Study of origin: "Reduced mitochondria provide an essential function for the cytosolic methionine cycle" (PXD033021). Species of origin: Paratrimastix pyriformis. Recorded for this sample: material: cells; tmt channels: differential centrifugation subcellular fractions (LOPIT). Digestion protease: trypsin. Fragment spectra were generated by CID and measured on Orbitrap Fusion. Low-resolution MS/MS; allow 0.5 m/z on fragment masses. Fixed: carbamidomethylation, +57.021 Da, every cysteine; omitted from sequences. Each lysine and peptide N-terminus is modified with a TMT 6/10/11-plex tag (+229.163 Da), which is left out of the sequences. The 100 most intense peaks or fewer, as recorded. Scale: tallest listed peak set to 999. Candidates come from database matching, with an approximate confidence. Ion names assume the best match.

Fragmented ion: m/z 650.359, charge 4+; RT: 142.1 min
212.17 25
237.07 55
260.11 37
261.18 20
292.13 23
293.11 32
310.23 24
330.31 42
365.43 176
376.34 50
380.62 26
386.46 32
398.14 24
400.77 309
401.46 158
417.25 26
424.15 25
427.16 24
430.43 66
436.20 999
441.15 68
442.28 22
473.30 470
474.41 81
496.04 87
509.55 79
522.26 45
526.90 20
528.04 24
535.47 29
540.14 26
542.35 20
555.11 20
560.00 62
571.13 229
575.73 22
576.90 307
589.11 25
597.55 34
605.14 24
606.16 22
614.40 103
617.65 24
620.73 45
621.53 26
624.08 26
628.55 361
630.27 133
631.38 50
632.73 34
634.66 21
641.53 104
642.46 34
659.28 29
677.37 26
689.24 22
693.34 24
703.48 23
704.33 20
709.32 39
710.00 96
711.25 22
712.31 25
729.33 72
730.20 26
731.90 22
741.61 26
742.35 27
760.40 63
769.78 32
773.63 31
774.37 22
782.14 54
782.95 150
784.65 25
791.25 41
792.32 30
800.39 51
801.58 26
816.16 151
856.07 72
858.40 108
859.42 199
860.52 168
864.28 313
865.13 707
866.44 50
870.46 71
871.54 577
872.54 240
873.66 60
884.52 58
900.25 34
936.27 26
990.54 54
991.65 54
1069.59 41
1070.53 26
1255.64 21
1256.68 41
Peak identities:
365.43 → b5²⁺
376.34 → y1
400.77 → b6²⁺
436.20 → b7²⁺ or y5²⁺
473.30 → y2
474.41 → y2 13C
630.27 → b4
631.38 → b4 13C
659.28 → y3
729.33 → b5
730.20 → b5 13C
731.90 → y11²⁺
800.39 → b6
801.58 → b6 13C
816.16 → y13²⁺
864.28 → y14²⁺
865.13 → b16²⁺
870.46 → y5
871.54 → b7
872.54 → b7 13C
First choice: GVPFVAAPPAGTESAFPNWPK
Conf.: confident
Alternatives: none in contention
Share of listed intensity explained: 51%
Protein: Membrane-associated apoptosis protein (PAPYR_1946, A0ABQ8UUG7)
Location: 774-794